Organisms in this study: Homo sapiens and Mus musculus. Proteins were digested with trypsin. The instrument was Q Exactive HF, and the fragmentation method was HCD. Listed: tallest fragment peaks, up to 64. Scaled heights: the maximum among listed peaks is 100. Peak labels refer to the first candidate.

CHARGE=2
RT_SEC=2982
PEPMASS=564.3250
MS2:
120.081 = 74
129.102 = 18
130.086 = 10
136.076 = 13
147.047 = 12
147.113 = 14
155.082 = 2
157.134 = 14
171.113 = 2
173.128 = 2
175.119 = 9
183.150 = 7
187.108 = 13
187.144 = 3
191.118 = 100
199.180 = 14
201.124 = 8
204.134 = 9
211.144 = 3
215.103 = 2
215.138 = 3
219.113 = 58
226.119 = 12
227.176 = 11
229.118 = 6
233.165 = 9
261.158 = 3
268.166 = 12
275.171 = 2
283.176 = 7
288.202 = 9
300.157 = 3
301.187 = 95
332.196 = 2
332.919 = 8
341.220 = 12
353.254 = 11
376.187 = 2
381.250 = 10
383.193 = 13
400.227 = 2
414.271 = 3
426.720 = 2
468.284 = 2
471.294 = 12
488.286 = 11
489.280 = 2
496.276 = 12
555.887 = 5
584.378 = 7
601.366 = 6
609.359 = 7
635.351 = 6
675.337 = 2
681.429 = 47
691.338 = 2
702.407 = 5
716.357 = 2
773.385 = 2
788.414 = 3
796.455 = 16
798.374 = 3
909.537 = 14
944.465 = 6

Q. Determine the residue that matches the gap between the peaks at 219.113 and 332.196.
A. Spacing 113.083 -> leucine or isoleucine (L/I), residue mass 113.084.

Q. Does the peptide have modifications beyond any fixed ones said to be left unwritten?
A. Nope.

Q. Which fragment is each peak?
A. 120.081 [imm(F)], 129.102 [y1-H2O], 130.086 [y1-NH3], 147.113 [y1], 155.082 [internal PG], 171.113 [internal LG], 183.150 [internal PL-CO], 187.108 [y2-NH3], 191.118 [a2], 201.124 [internal ID-CO], 204.134 [y2], 211.144 [internal PL], 219.113 [b2], 229.118 [internal ID], 233.165 [internal FI-CO], 261.158 [internal FI], 268.166 [internal PLG], 283.176 [y3-H2O], 301.187 [y3], 332.196 [b3], 341.220 [y7++], 376.187 [internal FID], 381.250 [internal PLGL], 383.193 [internal DPLG], 414.271 [y4], 471.294 [y5], 584.378 [y6], 681.429 [y7], 796.455 [y8], 909.537 [y9]

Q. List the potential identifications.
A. AFIDPLGLPGK
Posterior probability: 0.99

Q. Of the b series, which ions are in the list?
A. b2 and b3.